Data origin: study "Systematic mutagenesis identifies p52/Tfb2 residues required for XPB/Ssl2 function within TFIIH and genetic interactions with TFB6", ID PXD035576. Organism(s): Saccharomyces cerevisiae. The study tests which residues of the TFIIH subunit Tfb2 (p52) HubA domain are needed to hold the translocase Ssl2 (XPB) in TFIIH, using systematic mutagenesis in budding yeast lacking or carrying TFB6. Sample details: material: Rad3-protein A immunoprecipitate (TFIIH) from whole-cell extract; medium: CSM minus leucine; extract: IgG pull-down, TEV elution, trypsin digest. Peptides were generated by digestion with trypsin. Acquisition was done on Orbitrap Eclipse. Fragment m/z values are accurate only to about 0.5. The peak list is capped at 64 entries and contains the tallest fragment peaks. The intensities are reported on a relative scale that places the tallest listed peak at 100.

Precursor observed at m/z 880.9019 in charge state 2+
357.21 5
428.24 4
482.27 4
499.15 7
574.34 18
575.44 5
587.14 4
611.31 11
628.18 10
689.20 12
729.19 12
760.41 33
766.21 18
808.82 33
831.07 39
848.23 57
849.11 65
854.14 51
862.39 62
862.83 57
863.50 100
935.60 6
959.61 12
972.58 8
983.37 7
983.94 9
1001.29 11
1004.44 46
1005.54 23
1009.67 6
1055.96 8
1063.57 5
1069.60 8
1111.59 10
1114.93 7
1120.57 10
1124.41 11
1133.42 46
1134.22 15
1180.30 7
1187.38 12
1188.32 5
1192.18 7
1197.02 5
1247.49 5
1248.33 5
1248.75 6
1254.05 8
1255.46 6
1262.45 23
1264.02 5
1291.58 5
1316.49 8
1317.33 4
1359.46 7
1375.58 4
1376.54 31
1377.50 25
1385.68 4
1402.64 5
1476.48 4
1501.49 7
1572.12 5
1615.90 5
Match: AVDVNEEDEWENALK - high
Modified residues: none; Backbone bonds with an ion: 8 of 14; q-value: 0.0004; From protein: GPN-loop GTPase 2 (GPN2, Q08726); Residues: 321-335; Taxon: Saccharomyces cerevisiae; Measured neutral mass: 1759.789 Da; Residues the ladder does not order: A1-V4, D8-E9, N12-A13, L14-K15
Marked peaks: 1133.42 (y9), 1004.44 (y8), 760.41 (y6), 1376.54 (y11), 1377.50 (y11+i), 1262.45 (y10), 1005.54 (y8+i), 574.34 (y5), 1134.22 (y9+i), 1187.38 (b10), 729.19 (y12-H2O²⁺ or a7), 689.20 (y11²⁺), 1001.29 (b9), 611.31 (b6-NH3), 628.18 (b6), 1316.49 (b11), 499.15 (b5), 983.37 (b9-H2O), 1359.46 (y11-NH3), 1501.49 (b13), 357.21 (a4), 575.44 (y5+i), 1188.32 (b10+i), 1317.33 (b11+i), 428.24 (y4-NH3), 482.27 (b5-NH3)